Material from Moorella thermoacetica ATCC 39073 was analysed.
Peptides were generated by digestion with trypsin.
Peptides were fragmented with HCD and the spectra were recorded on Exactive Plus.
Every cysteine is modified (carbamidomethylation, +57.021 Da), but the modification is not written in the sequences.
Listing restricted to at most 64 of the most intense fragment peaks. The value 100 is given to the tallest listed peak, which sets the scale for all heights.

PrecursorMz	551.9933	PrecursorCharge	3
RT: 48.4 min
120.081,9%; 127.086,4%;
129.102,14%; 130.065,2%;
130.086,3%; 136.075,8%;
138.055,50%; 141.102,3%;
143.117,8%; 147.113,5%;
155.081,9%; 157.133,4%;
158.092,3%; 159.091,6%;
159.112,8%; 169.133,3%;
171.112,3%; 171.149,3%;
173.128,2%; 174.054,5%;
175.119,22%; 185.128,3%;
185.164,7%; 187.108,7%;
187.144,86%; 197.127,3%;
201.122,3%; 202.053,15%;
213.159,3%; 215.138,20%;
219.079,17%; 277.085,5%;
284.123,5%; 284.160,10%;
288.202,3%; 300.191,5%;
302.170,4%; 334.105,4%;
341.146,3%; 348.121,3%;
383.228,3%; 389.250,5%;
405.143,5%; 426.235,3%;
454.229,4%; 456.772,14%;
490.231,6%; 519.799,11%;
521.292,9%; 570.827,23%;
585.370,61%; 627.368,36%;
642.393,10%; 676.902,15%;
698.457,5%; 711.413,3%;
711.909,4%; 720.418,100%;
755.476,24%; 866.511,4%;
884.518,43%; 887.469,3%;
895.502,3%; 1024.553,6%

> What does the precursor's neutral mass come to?
First m/z − 1.00728, then × 3: 1652.958 Da.

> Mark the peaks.
m/z 127.086: internal PG-CO
m/z 155.081: internal PG
m/z 158.092: y(1)-NH3
m/z 159.112: internal SV-CO
m/z 173.128: internal LS-CO
m/z 175.119: y(1)
m/z 185.164: internal VL-CO
m/z 187.108: internal SV
m/z 187.144: a(2)
m/z 197.127: b(2)-H2O
m/z 201.122: internal LS
m/z 213.159: internal VL
m/z 215.138: b(2)
m/z 284.160: b(3)-H2O
m/z 300.191: internal LSV
m/z 302.170: b(3)
m/z 383.228: b(4)-H2O
m/z 389.250: y(3)
m/z 456.772: y(8)(2+)
m/z 521.292: y(9)(2+)
m/z 570.827: y(10)(2+)
m/z 627.368: y(11)(2+)
m/z 642.393: y(6)
m/z 676.902: y(12)(2+)
m/z 711.413: y(13)-H2O(2+)
m/z 711.909: y(13)-NH3(2+)
m/z 720.418: y(13)(2+)
m/z 895.502: y(8)-NH3
m/z 1024.553: y(9)-NH3

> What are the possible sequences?
TLSVLVENRPGVLTR, 0.98
Likely interfering peptide: AM[+15.9949]EGLPVTIR/2 at m/z 551.80, with b(2) 219.079, y(2) 288.202, b(3) 348.121, b(4) 405.143, y(5) 585.370, y(6) 698.457, y(7) 755.476, y(8) 884.518